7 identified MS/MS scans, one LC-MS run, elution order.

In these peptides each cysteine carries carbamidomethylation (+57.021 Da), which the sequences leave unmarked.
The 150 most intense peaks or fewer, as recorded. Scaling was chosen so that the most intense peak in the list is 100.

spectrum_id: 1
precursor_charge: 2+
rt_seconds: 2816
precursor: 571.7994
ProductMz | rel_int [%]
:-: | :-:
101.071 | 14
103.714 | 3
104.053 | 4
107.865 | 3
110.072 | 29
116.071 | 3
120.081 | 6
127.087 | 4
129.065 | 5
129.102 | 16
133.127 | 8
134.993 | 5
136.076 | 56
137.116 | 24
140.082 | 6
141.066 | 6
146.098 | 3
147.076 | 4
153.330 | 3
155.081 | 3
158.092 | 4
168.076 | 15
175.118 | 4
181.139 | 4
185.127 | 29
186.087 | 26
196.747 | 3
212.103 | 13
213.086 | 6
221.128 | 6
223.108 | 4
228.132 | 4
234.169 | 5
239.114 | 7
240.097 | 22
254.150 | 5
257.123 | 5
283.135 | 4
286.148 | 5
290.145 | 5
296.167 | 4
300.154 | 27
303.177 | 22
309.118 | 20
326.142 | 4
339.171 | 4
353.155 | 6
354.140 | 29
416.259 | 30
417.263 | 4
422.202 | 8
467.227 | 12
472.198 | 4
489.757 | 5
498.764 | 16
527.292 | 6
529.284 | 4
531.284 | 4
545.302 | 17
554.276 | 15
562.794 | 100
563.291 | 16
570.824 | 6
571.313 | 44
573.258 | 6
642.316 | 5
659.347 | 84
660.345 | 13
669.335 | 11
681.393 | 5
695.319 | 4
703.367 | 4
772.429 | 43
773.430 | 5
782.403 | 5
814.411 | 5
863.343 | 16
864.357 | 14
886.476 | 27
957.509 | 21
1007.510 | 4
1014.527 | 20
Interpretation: QGANINEIRQ 0.99
PTMs: none
Theoretical neutral mass: 1141.5840 Da
Share of listed intensity explained: 55%
Cleavages seen: 9 of 9
Protein: Poly(rC)-binding protein 1 (PCBP1, Q15365)
Organism: Homo sapiens
Precursor neutral mass: 1141.584 Da
Assigned peaks: 147.076: y(1) | 303.177: y(2) | 416.259: y(3) | 545.302: y(4) | 659.347: y(5) | 772.429: y(6) | 886.476: y(7) | 957.509: y(8) | 1014.527: y(9) | 186.087: b(2) | 257.123: b(3) | 498.764: b(9)++ | 129.065: y(1)-H2O | 286.148: y(2)-NH3 | 527.292: y(4)-H2O | 642.316: y(5)-NH3 | 168.076: b(2)-H2O | 239.114: b(3)-H2O | 240.097: b(3)-NH3 | 353.155: b(4)-H2O | 354.140: b(4)-NH3 | 467.227: b(5)-NH3 | 489.757: b(9)-H2O++ | 101.071: a(1) | 158.092: a(2) | 562.794: precursor-H2O++ | 228.132: int NI | 417.263: y(3) iso1 | 563.291: precursor-H2O++ iso1 | 660.345: y(5) iso1 | 773.430: y(6) iso1

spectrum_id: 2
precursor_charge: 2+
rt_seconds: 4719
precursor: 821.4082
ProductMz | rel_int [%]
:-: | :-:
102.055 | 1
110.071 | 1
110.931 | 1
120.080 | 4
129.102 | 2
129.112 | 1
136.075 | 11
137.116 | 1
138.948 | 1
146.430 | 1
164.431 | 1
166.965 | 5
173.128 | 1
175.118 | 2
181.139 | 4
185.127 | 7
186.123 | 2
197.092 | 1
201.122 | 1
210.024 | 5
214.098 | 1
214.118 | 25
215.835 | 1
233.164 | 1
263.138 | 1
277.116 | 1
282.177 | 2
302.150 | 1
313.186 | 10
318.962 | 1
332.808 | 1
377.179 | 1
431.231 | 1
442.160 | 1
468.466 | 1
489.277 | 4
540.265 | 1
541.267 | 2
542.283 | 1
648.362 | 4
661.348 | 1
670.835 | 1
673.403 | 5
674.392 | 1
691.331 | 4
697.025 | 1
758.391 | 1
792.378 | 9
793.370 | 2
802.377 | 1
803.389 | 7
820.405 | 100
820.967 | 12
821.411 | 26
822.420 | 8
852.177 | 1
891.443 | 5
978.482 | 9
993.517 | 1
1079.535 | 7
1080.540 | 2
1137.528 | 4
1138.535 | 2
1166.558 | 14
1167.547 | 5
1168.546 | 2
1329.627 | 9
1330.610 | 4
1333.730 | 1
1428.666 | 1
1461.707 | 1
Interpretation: VNVYSTSVTSDNLSR 0.99
PTMs: none
Theoretical neutral mass: 1640.8006 Da
Share of listed intensity explained: 33%
Cleavages seen: 10 of 14
Protein: Microtubule-associated protein RP/EB family member 1 (MAPRE1, Q15691)
Organism: Homo sapiens
Precursor neutral mass: 1640.802 Da
Assigned peaks: 175.118: y(1) | 489.277: y(4) | 691.331: y(6) | 792.378: y(7) | 891.443: y(8) | 978.482: y(9) | 1079.535: y(10) | 540.265: y(10)++ | 1166.558: y(11) | 1329.627: y(12) | 214.118: b(2) | 313.186: b(3) | 197.092: b(2)-NH3 | 186.123: a(2) | 173.128: int VT-CO | 201.122: int VT | 263.138: int VY | 377.179: int NVY | 129.112: immonium R | 136.075: immonium Y | 1080.540: y(10) iso1

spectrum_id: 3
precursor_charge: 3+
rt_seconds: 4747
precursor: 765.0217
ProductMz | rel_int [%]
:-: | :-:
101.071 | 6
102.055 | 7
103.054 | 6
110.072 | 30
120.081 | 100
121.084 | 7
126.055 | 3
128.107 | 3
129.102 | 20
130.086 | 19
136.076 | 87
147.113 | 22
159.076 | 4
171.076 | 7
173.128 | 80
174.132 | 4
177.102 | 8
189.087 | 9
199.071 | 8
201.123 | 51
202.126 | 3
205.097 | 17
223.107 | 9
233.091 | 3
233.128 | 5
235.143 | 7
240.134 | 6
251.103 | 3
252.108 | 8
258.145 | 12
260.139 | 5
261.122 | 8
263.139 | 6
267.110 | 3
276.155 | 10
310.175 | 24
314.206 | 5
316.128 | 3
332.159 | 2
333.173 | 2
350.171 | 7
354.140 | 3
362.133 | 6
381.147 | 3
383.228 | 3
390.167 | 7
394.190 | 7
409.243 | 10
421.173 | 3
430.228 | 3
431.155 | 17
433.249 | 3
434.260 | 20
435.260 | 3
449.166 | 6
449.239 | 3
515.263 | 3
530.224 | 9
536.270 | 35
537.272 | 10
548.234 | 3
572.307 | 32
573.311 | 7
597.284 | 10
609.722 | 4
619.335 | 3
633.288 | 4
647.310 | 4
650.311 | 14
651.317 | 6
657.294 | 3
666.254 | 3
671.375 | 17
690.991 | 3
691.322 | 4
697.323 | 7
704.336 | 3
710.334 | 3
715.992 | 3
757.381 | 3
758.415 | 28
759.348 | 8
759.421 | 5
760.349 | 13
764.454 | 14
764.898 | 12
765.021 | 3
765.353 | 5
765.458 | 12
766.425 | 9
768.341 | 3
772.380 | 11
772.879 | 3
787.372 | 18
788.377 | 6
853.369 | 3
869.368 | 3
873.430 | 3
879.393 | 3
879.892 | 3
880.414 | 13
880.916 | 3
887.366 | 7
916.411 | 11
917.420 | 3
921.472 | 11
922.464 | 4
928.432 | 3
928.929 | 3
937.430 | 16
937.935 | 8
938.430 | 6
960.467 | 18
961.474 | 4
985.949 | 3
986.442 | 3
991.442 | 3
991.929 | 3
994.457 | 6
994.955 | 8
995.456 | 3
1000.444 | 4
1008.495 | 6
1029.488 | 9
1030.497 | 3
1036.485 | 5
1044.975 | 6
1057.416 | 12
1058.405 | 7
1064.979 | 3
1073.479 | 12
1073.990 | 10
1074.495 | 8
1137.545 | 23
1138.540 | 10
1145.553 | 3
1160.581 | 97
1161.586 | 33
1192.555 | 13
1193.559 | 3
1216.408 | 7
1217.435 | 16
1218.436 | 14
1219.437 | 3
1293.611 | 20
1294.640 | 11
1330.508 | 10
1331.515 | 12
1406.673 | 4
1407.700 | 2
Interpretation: FGTNNSEHITYLEHNPYEK 0.99
PTMs: none
Theoretical neutral mass: 2292.0447 Da
Share of listed intensity explained: 45%
Cleavages seen: 16 of 18
Protein: Cell division cycle 5-like protein (CDC5L, Q99459)
Organism: Homo sapiens
Precursor neutral mass: 2292.043 Da
Assigned peaks: 147.113: y(1) | 276.155: y(2) | 536.270: y(4) | 650.311: y(5) | 787.372: y(6) | 394.190: y(6)++ | 916.411: y(7) | 1029.488: y(8) | 1192.555: y(9) | 1293.611: y(10) | 647.310: y(10)++ | 1406.673: y(11) | 772.380: y(12)++ | 880.414: y(14)++ | 937.430: y(15)++ | 994.457: y(16)++ | 1044.975: y(17)++ | 1073.479: y(18)++ | 715.992: y(18)+++ | 205.097: b(2) | 887.366: b(8) | 1000.444: b(9) | 879.393: b(15)++ | 129.102: y(1)-H2O | 130.086: y(1)-NH3 | 258.145: y(2)-H2O | 633.288: y(5)-NH3 | 928.432: y(15)-H2O++ | 1036.485: y(17)-NH3++ | 1064.979: b(18)-H2O++ | 177.102: a(2) | 759.348: precursor-NH3+++ | 765.021: precursor+++ | 159.076: int GT | 233.128: int PY-CO | 252.108: int HN | 261.122: int PY | 354.140: int SEH | 381.147: int EHN | 390.167: int PYE | 515.263: int HITY | 102.055: immonium E | 110.072: immonium H | 120.081: immonium F | 136.076: immonium Y | 121.084: immonium F iso1 | 537.272: y(4) iso1 | 651.317: y(5) iso1 | 765.353: precursor+++ iso1 | 772.879: y(12)++ iso1 | 788.377: y(6) iso1 | 879.892: b(15)++ iso1 | 880.916: y(14)++ iso1 | 917.420: y(7) iso1 | 928.929: y(15)-H2O++ iso1 | 937.935: y(15)++ iso1 | 938.430: y(15)++ iso2 | 994.955: y(16)++ iso1 | 995.456: y(16)++ iso2 | 1030.497: y(8) iso1 | 1073.990: y(18)++ iso1 | 1074.495: y(18)++ iso2 | 1193.559: y(9) iso1

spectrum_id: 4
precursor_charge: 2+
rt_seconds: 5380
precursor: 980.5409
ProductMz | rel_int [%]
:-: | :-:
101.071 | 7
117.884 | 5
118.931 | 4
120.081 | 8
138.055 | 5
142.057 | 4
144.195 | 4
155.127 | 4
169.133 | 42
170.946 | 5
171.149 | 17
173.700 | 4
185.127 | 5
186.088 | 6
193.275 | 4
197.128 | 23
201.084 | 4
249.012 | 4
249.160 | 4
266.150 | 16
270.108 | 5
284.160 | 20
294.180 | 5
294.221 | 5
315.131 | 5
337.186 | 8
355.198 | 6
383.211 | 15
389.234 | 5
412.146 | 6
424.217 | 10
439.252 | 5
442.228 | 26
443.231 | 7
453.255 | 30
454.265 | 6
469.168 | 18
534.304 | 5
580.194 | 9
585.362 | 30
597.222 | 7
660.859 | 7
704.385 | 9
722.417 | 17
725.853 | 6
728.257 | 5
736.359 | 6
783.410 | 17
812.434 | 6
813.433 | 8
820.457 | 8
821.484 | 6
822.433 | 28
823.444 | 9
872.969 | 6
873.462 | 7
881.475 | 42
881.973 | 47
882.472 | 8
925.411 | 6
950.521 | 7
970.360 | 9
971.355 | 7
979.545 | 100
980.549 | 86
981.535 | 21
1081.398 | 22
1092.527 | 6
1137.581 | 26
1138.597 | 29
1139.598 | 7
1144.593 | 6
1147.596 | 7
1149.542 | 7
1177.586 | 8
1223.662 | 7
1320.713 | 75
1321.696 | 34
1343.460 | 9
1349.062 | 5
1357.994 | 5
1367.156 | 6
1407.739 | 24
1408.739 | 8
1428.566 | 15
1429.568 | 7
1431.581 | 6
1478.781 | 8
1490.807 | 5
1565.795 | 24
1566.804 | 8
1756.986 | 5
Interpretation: VVPVSASPSSVEVHPVLEK 0.99
PTMs: none
Theoretical neutral mass: 1959.0677 Da
Share of listed intensity explained: 36%
Cleavages seen: 11 of 18
Protein: YTH domain-containing family protein 3 (YTHDF3, Q7Z739)
Organism: Homo sapiens
Precursor neutral mass: 1959.067 Da
Assigned peaks: 389.234: y(3) | 585.362: y(5) | 722.417: y(6) | 821.484: y(7) | 950.521: y(8) | 1223.662: y(11) | 1320.713: y(12) | 660.859: y(12)++ | 1407.739: y(13) | 704.385: y(13)++ | 1478.781: y(14) | 1565.795: y(15) | 783.410: y(15)++ | 881.475: y(17)++ | 872.969: y(17)-NH3++ | 171.149: a(2) | 266.150: int PVS-H2O | 284.160: int PVS | 355.198: int PVSA | 439.252: int PVLE | 442.228: int PVSAS | 443.231: int PVSAS iso1 | 881.973: y(17)++ iso1 | 882.472: y(17)++ iso2 | 1408.739: y(13) iso1 | 1566.804: y(15) iso1

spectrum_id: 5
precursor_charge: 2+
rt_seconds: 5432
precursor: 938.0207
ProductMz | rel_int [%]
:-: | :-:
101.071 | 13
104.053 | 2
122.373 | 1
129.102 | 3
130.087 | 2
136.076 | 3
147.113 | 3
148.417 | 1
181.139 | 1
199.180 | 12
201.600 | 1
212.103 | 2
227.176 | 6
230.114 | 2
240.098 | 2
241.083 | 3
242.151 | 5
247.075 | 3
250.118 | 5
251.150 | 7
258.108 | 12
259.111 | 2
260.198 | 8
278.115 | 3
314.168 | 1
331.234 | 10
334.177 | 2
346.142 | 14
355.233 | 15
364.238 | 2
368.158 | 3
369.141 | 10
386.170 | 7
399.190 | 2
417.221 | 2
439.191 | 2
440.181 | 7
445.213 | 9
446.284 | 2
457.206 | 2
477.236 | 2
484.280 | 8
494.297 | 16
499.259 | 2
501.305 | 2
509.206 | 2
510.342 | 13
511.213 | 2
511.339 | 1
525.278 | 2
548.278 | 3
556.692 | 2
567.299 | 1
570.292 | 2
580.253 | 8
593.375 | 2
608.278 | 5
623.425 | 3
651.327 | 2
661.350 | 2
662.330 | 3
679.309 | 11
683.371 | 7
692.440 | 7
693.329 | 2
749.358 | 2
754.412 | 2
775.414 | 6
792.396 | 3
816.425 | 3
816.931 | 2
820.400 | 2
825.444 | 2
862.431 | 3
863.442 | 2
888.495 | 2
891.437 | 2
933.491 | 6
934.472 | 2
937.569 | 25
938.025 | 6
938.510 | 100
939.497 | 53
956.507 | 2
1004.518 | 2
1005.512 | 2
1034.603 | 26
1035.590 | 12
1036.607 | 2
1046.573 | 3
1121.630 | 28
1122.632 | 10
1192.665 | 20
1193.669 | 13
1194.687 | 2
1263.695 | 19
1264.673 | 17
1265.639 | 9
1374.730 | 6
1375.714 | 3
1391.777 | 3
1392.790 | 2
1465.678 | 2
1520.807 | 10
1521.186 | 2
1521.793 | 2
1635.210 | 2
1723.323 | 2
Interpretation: LIQEQAASPNAEIHILK 0.99
PTMs: none
Theoretical neutral mass: 1874.0262 Da
Share of listed intensity explained: 37%
Cleavages seen: 11 of 16
Protein: Kinesin-like protein KIF22 (KIF22, Q14807)
Organism: Homo sapiens
Precursor neutral mass: 1874.027 Da
Assigned peaks: 147.113: y(1) | 260.198: y(2) | 510.342: y(4) | 623.425: y(5) | 1034.603: y(9) | 1121.630: y(10) | 1192.665: y(11) | 1263.695: y(12) | 1391.777: y(13) | 1520.807: y(14) | 227.176: b(2) | 355.233: b(3) | 484.280: b(4) | 683.371: b(6) | 754.412: b(7) | 129.102: y(1)-H2O | 130.087: y(1)-NH3 | 1374.730: y(13)-NH3 | 816.425: y(15)-NH3++ | 199.180: a(2) | 938.025: precursor++ | 212.103: int AAS-H2O | 230.114: int AAS | 364.238: int IHI | 368.158: int QEQ-H2O | 386.170: int QEQ | 457.206: int QEQA | 662.330: int PNAEIH | 101.071: immonium Q | 816.931: y(15)-NH3++ iso1 | 1122.632: y(10) iso1 | 1193.669: y(11) iso1 | 1392.790: y(13) iso1

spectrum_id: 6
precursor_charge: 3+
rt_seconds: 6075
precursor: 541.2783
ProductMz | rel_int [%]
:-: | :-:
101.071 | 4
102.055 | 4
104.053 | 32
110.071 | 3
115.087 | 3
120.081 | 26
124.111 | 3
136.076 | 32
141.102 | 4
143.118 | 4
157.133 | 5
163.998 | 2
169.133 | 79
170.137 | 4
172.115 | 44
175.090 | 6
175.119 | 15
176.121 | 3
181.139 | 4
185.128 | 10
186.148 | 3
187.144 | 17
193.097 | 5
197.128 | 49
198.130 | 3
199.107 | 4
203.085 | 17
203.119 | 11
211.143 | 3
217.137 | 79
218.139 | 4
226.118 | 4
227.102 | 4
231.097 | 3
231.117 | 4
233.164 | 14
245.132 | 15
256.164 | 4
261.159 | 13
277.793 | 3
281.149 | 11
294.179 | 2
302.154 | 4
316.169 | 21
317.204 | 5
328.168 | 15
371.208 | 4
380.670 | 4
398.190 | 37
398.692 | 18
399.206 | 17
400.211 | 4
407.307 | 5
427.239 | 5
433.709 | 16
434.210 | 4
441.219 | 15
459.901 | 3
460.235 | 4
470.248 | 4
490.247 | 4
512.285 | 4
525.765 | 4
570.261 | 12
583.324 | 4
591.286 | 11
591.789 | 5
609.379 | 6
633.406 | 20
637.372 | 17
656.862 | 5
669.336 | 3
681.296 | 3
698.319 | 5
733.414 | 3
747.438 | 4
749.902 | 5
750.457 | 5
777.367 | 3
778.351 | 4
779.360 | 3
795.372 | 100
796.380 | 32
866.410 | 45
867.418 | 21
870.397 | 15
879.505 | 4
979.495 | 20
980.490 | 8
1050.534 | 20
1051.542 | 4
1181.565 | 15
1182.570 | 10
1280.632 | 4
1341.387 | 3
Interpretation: MLPVMALAPQEHER 0.99
PTMs: none
Theoretical neutral mass: 1620.8116 Da
Share of listed intensity explained: 73%
Cleavages seen: 11 of 13
Protein: 28S rRNA (cytosine(4447)-C(5))-methyltransferase (NOP2, P46087)
Organism: Homo sapiens
Precursor neutral mass: 1620.813 Da
Assigned peaks: 175.119: y(1) | 441.219: y(3) | 570.261: y(4) | 698.319: y(5) | 795.372: y(6) | 398.190: y(6)++ | 866.410: y(7) | 433.709: y(7)++ | 979.495: y(8) | 490.247: y(8)++ | 1050.534: y(9) | 525.765: y(9)++ | 1181.565: y(10) | 591.286: y(10)++ | 1280.632: y(11) | 459.901: y(12)+++ | 245.132: b(2) | 681.296: y(5)-NH3 | 777.367: y(6)-H2O | 778.351: y(6)-NH3 | 217.137: a(2) | 157.133: int AL-CO | 169.133: int PV-CO | 175.090: int MA-CO | 185.128: int AL | 197.128: int PV | 203.085: int MA | 203.119: int VM-CO | 211.143: int LP | 226.118: int PQ | 231.117: int VM | 256.164: int ALA | 302.154: int VMA | 316.169: int MAL | 328.168: int PVM | 399.206: int PVMA | 512.285: int PVMAL | 583.324: int PVMALA | 101.071: immonium Q | 102.055: immonium E | 104.053: immonium M | 110.071: immonium H | 170.137: int PV-CO iso1 | 176.121: y(1) iso1 | 198.130: int PV iso1 | 218.139: a(2) iso1 | 398.692: y(6)++ iso1 | 400.211: int PVMA iso1 | 434.210: y(7)++ iso1 | 460.235: y(12)+++ iso1 | 591.789: y(10)++ iso1 | 779.360: y(6)-NH3 iso1 | 796.380: y(6) iso1 | 867.418: y(7) iso1 | 980.490: y(8) iso1 | 1051.542: y(9) iso1 | 1182.570: y(10) iso1

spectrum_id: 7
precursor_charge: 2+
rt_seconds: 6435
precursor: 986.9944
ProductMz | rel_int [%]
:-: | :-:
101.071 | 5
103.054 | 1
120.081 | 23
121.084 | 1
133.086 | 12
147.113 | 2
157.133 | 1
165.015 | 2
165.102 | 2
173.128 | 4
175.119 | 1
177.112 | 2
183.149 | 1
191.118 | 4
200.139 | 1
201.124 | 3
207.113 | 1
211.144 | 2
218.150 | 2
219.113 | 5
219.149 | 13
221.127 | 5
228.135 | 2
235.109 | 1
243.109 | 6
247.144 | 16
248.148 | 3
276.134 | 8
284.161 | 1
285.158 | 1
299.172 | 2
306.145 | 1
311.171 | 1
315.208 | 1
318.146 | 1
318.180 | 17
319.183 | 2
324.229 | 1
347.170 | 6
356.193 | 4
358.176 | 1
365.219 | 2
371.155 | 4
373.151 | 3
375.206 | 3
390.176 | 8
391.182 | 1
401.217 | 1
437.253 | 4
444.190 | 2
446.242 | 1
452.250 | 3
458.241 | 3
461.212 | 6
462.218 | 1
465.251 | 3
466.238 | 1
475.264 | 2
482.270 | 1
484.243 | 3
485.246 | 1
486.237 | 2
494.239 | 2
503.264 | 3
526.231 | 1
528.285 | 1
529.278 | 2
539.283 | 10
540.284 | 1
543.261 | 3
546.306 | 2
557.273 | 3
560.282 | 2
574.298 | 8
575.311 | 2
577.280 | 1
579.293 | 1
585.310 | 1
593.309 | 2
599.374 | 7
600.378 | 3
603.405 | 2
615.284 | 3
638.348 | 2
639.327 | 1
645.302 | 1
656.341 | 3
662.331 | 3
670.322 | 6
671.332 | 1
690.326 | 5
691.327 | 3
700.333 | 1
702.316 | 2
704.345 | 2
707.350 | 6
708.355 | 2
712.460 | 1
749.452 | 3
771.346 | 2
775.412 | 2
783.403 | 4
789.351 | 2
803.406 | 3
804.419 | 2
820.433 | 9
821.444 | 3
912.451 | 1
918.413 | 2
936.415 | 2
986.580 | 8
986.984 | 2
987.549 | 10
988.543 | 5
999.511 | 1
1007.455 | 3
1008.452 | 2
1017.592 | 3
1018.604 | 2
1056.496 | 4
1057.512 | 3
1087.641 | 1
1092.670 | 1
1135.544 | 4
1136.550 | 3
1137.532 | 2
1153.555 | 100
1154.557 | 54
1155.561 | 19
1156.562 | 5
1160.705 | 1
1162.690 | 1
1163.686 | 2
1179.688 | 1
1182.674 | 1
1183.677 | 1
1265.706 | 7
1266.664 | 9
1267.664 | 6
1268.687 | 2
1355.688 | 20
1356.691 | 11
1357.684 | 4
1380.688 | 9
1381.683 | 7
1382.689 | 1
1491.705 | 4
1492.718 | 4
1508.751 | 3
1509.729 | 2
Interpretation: FVAFQNIPGSELMSSFAK 0.99
PTMs: none
Theoretical neutral mass: 1971.9764 Da
Share of listed intensity explained: 65%
Cleavages seen: 15 of 17
Protein: Lamina-associated polypeptide 2, isoform alpha (TMPO, P42166)
Organism: Homo sapiens
Precursor neutral mass: 1971.974 Da
Assigned peaks: 147.113: y(1) | 218.150: y(2) | 365.219: y(3) | 452.250: y(4) | 539.283: y(5) | 670.322: y(6) | 783.403: y(7) | 912.451: y(8) | 1056.496: y(10) | 1153.555: y(11) | 577.280: y(11)++ | 1380.688: y(13) | 1508.751: y(14) | 247.144: b(2) | 318.180: b(3) | 465.251: b(4) | 593.309: b(5) | 707.350: b(6) | 820.433: b(7) | 200.139: y(2)-H2O | 201.124: y(2)-NH3 | 1135.544: y(11)-H2O | 1491.705: y(14)-NH3 | 690.326: b(6)-NH3 | 803.406: b(7)-NH3 | 219.149: a(2) | 437.253: a(4) | 183.149: int IP-CO | 191.118: int AF-CO | 207.113: int SF-CO | 211.144: int IP | 219.113: int AF | 228.135: int NI | 235.109: int SF | 243.109: int QN | 276.134: int FQ | 306.145: int SFA | 347.170: int AFQ | 356.193: int QNI | 371.155: int PGSE | 390.176: int FQN | 446.242: int VAFQ | 461.212: int AFQN | 484.243: int PGSEL | 503.264: int FQNI | 615.284: int PGSELM | 101.071: immonium Q | 120.081: immonium F | 121.084: immonium F iso1 | 248.148: b(2) iso1 | 319.183: b(3) iso1 | 391.182: int FQN iso1 | 462.218: int AFQN iso1 | 485.246: int PGSEL iso1 | 540.284: y(5) iso1 | 691.327: b(6)-NH3 iso1 | 708.355: b(6) iso1 | 821.444: b(7) iso1 | 1136.550: y(11)-H2O iso1 | 1154.557: y(11) iso1 | 1155.561: y(11) iso2 | 1156.562: y(11) iso3 | 1381.683: y(13) iso1 | 1382.689: y(13) iso2 | 1492.718: y(14)-NH3 iso1

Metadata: The sample was taken from Homo sapiens. Recorded for this sample: material: cultured cells; method: SILAC triplex (light, medium, heavy), Q Exactive HCD DDA; mixed cell types: embryonic stem cells, embryonic stem cell-derived MSC, bone marrow-derived MSC; extract: chromatin-bound protein fraction; fraction: 5. Peptide fragmentation: HCD.